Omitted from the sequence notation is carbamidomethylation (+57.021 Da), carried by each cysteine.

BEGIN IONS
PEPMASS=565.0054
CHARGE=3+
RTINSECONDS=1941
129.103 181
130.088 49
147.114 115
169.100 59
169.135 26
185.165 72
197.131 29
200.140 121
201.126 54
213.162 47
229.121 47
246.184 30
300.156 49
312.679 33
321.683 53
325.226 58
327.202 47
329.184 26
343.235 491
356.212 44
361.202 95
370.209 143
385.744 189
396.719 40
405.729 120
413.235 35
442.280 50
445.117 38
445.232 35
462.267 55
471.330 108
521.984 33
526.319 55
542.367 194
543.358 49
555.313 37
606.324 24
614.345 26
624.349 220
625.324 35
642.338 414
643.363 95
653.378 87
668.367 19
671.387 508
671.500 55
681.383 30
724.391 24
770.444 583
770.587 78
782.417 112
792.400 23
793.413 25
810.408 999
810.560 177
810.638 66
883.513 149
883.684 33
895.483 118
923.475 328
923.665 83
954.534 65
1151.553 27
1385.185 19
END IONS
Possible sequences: {"EVRVASPAIVEAKPVK": "99%"}
PTMs: none | Molecular formula: C76H133N21O22 | Error: +0.6 ppm | Backbone bonds with an ion: 13 of 15 | Protein match: Negative modulator of initiation of replication (seqA, P0AFY8) | Order taken from the database: R3-A5
Fragment assignments: {"147.114": "y1", "246.184": "y2", "343.235": "y3", "471.330": "y4", "542.367": "y5", "671.387": "y6", "385.744": "y7^2", "442.280": "y8^2", "526.319": "y10^2", "521.984": "y15^3", "229.121": "b2", "555.313": "b5", "642.338": "b6", "321.683": "b6^2", "370.209": "b7^2", "405.729": "b8^2", "462.267": "b9^2", "724.391": "b14^2", "129.103": "y1-H2O", "130.088": "y1-NH3", "325.226": "y3-H2O", "653.378": "y6-H2O", "327.202": "y6-H2O^2", "624.349": "b6-H2O", "625.324": "b6-NH3", "312.679": "b6-H2O^2", "361.202": "b7-H2O^2", "793.413": "b8-NH3", "396.719": "b8-H2O^2", "201.126": "a2", "169.100": "int. PA", "169.135": "int. PV-CO", "185.165": "int. IV-CO", "197.131": "int. PV", "200.140": "int. AK", "213.162": "int. IV", "300.156": "int. VEA", "329.184": "int. EAK", "413.235": "int. AIVE"}

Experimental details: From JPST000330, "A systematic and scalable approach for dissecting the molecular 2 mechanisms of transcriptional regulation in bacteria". Organism of origin: Escherichia coli. SILAC-labelled E. coli lysates were enriched for proteins binding immobilised promoter DNA versus scrambled DNA, digested and analysed by LC-MS/MS on an LTQ Orbitrap Elite. Digestion of the proteins employed trypsin. Fragmentation: HCD; instrument: LTQ Orbitrap Elite.